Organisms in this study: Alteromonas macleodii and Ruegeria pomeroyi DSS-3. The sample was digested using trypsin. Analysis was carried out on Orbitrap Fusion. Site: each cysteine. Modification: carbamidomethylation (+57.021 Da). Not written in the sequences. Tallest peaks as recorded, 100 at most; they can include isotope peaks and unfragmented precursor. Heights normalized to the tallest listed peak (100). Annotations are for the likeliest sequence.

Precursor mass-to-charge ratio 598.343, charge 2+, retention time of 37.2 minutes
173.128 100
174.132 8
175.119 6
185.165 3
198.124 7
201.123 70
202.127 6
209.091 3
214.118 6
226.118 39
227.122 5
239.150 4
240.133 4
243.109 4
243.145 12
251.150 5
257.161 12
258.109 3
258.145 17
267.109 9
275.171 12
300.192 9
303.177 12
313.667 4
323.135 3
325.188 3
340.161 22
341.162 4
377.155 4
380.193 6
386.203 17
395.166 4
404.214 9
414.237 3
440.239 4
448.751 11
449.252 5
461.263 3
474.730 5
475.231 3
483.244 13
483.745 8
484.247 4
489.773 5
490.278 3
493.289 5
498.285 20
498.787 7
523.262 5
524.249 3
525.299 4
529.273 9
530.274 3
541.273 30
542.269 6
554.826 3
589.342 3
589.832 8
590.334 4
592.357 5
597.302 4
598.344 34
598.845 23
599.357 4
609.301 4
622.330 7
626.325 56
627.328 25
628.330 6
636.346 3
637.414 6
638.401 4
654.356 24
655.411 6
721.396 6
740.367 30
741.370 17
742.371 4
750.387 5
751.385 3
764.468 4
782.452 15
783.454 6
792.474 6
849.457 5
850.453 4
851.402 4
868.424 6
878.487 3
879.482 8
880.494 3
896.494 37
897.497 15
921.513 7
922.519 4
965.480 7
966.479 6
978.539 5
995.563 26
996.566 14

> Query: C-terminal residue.
Lysine, symbol K.

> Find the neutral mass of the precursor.
1194.671 Da, calculated as (m/z − 1.00728) × 2.

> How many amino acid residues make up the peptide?
Number of residues: 10.

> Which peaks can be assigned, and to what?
[(275.17, "y2"), (404.21, "y3"), (541.27, "y4"), (654.36, "y5"), (782.45, "y6"), (896.49, "y7"), (448.75, "y7(2+)"), (995.56, "y8"), (498.29, "y8(2+)"), (554.83, "y9(2+)"), (201.12, "b2"), (300.19, "b3"), (414.24, "b4"), (655.41, "b6"), (792.47, "b7"), (921.51, "b8"), (461.26, "b8(2+)"), (257.16, "y2-H2O"), (258.15, "y2-NH3"), (386.20, "y3-H2O"), (523.26, "y4-H2O"), (524.25, "y4-NH3"), (636.35, "y5-H2O"), (878.49, "y7-H2O"), (440.24, "y7-NH3(2+)"), (978.54, "y8-NH3"), (489.77, "y8-NH3(2+)"), (173.13, "a2"), (589.34, "prec-H2O(2+)"), (589.83, "prec-NH3(2+)"), (598.34, "prec(2+)"), (214.12, "internal-VN"), (243.15, "internal-NK"), (251.15, "internal-LH"), (258.11, "internal-EQ"), (267.11, "internal-HE"), (377.16, "internal-HEQ-H2O"), (380.19, "internal-LHE"), (395.17, "internal-HEQ"), (493.29, "internal-NKLH"), (174.13, "a2 isotope"), (202.13, "b2 isotope"), (449.25, "y7(2+) isotope"), (490.28, "y8-NH3(2+) isotope"), (498.79, "y8(2+) isotope"), (590.33, "prec-NH3(2+) isotope"), (598.85, "prec(2+) isotope"), (783.45, "y6 isotope"), (897.50, "y7 isotope"), (922.52, "b8 isotope"), (996.57, "y8 isotope")]

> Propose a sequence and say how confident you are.
SLVNKLHEQK
Assignment confidence: 99%
Close rivals: none
Probable co-eluting peptide: LDPQNPPEQR (2+), giving y1 175.12, y2 303.18, y4 529.27, y5 626.33, y6 740.37, y7 868.42, y8 965.48